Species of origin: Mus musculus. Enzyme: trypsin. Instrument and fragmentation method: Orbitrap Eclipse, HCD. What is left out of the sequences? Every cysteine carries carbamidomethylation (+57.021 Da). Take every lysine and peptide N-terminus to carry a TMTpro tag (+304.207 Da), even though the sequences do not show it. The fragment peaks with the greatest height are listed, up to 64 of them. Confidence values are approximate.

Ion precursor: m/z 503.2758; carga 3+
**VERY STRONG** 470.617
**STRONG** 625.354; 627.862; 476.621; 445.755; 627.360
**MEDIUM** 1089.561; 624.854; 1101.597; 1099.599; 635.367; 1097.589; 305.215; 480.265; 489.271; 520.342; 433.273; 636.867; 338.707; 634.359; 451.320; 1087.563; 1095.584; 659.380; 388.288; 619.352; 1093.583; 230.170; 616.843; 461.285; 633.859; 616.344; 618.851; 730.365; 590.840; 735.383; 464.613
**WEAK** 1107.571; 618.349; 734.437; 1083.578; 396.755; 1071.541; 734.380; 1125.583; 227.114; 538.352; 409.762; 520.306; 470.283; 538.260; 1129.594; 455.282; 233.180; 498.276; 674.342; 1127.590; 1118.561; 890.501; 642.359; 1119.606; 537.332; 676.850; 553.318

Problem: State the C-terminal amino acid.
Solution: Lysine, symbol K.

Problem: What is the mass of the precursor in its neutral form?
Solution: The expression (m/z − 1.00728) × 3 evaluates to 1506.806 Da.

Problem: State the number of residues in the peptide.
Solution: It has 7 residues.

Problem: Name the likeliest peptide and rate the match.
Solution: QSRVDS[Phospho]K (99%)

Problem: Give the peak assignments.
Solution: 451.320: y1, 433.273: b1, 520.306: b2, 338.707: b3 2+, 890.501: b5, 445.755: b5 2+, 520.342: y2-H3PO4, 635.367: y3-H3PO4, 734.437: y4-H3PO4, 659.380: b3-NH3, 480.265: b6-H3PO4 2+, 470.617: precursor-H3PO4 3+, 305.215: tag ion

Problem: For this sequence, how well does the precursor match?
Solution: From the calculated m/z, 503.2757, an error of +0.2 ppm follows.